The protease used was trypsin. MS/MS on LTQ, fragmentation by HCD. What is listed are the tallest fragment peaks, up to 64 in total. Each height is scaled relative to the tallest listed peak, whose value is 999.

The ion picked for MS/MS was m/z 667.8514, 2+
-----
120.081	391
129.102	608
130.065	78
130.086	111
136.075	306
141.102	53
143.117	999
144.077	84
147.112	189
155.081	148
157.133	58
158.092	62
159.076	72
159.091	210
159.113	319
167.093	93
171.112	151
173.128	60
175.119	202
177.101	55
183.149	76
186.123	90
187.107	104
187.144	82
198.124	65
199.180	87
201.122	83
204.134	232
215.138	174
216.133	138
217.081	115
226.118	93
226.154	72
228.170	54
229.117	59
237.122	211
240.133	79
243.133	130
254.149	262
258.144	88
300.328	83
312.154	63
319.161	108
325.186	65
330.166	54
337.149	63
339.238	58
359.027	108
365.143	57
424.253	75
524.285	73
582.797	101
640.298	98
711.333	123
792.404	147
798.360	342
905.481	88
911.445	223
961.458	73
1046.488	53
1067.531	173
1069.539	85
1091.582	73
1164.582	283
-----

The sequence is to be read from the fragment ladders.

At charge 2+, a precursor m/z of 667.8514 gives a neutral mass of 1333.688 Da.

The y ladder begins at 19.018 (water plus a proton) and is read from the C-terminus:
y1 147.112: +128.094 = K
y2 204.134: +57.022 = G
y3 319.161: +115.027 = D
y 640.298: +321.137 = a stretch of undetermined residues
y 711.333: +71.035 = A
y 798.360: +87.027 = S
y 911.445: +113.085 = L/I
y 1067.531: +156.086 = a mass that would fit R, or G + V
y 1164.582: +97.051 = P
Gap between the last y ion and the whole peptide (MH+): 170.11 = L/I with the terminal +57.02

With a proton (1.007) as the starting point, the b ladder from the N-terminus reads:
b1 171.112: +170.105 = L/I with the terminal +57.02
b3 325.186: +154.074 = a mass that would fit G + P
b4 424.253: +99.067 = V

b 325.186 plus y 1067.531 differs from the neutral mass plus two protons by 57.01 = G

From these steps alone: [+57.0215]-LPGVLSA[321.137 Da]DGK. L is written for L/I.

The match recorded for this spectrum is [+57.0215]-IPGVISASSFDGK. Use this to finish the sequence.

321.137: SSF, 321.132 by calculation
Whole peptide: calculated 1333.688 Da, measured 1333.688.

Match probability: 90%
Assigned peaks:
147.112 → y1 +K
204.134 → y2 +G
319.161 → y3 +D
640.298 → y6 +SSF
711.333 → y7 +A
798.360 → y8 +S
911.445 → y9 +I
1067.531 → y11 +GV
1164.582 → y12 +P
582.797 → y12^2
171.112 → b1 +[+57.0215]-I
325.186 → b3 +PG
424.253 → b4 +V
129.102 → y1-H2O
130.086 → y1-NH3
186.123 → y2-H2O
187.107 → y2-NH3
143.117 → a1
155.081 → int(PG)
159.076 → int(SA)
173.128 → int(IS-CO)
201.122 → int(IS)
254.149 → int(PGV)
120.081 → Imm-F